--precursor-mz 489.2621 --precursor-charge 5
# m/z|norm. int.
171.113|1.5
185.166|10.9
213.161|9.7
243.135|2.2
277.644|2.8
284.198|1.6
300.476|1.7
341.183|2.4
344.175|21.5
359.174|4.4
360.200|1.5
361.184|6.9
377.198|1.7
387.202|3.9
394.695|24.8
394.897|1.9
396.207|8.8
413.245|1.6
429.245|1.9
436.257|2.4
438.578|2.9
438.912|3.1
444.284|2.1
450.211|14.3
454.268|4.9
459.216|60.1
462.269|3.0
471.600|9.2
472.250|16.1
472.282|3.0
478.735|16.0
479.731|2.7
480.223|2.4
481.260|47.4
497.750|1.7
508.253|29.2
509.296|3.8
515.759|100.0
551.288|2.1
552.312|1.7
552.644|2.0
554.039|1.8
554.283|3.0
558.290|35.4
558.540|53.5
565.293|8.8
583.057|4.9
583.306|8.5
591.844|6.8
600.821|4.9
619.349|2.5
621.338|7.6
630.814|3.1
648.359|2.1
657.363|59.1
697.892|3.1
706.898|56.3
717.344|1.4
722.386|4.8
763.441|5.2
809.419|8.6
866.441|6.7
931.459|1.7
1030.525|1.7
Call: no reliable match

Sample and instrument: The sample was obtained from Homo sapiens. Experimental condition: treatment: DSSO cross-linking. Enzyme: trypsin. Acquired on Orbitrap Fusion ETD with CID.